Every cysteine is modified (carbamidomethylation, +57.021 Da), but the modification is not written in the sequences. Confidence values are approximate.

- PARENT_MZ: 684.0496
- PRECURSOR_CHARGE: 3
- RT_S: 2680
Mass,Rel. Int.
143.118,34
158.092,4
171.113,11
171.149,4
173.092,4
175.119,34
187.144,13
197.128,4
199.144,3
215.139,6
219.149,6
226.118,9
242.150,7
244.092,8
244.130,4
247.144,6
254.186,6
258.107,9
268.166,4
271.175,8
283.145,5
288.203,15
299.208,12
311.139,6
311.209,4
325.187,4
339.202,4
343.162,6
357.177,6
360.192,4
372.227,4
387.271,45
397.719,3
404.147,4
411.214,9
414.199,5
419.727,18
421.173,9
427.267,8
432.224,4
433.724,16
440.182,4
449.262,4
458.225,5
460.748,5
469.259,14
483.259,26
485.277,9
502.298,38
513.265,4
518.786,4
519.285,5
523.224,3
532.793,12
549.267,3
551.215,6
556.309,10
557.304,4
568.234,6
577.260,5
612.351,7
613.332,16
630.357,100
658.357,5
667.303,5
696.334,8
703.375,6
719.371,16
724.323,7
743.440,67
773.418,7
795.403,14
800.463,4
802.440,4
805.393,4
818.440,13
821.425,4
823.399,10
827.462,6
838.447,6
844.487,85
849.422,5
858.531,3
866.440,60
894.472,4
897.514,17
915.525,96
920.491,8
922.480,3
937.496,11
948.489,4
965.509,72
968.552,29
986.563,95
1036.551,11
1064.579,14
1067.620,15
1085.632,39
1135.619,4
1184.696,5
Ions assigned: 175.119 is y(1), 557.304 is y(5), 986.563 is y(9), 1085.632 is y(10), 1184.696 is y(11), 866.440 is b(9), 433.724 is b(9) 2+, 965.509 is b(10), 483.259 is b(10) 2+, 1064.579 is b(11), 532.793 is b(11) 2+, 158.092 is y(1)-NH3, 968.552 is y(9)-H2O, 485.277 is y(9)-NH3 2+, 1067.620 is y(10)-H2O, 838.447 is a(9), 343.162 is internal-SASP
Peptide call: HLVSSASPSVVLSTKPADVR
Chance of being right: 80%
Alternative assignments: something else (confidence 20%)

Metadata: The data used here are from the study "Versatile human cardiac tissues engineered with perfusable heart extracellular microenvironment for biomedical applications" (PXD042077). The biological material was derived from Sus scrofa domesticus. Decellularized porcine heart extracellular matrix (HEM) hydrogel, used as a scaffold for engineered human cardiac tissues, was profiled by bottom-up proteomics. The design tests reproducibility across production batches from one donor (A#1–A#3) and across different donor hearts (A, B, C). The sample: material: decellularized heart extracellular matrix hydrogel. Peptides were produced with trypsin as the protease. Instrument = Q Exactive HF; fragmentation = HCD.